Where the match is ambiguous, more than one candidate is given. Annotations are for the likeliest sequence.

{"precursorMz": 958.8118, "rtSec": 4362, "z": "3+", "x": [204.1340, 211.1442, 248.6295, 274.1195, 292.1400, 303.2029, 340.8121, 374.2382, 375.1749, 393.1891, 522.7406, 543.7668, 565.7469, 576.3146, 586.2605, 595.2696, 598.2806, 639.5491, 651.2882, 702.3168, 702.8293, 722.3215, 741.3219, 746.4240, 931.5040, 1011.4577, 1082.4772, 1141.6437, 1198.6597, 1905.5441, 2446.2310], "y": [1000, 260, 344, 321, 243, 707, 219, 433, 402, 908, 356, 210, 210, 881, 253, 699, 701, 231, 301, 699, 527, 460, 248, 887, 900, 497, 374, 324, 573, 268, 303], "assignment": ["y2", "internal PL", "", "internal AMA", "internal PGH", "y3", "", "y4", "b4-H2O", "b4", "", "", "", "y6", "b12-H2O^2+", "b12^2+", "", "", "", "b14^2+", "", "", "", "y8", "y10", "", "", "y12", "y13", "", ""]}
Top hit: TPGHPEFGHTAGVDATTGPLGQGIAMAVGK - fairly confident
PTMs: none
Calculated monoisotopic mass: 2873.4130 Da
Error: +0.2 ppm
Matched intensity: 64%
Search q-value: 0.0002
Protein: Transketolase (tkt, A0A0B6ALW7)
Location: 99-128
Protein's organism: Priestia megaterium
Neutral mass: 2873.414 Da

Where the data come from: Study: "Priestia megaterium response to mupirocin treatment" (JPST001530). Organism of origin: Priestia megaterium NBRC 15308 = ATCC 14581. The protease here was trypsin. Acquired on Q Exactive.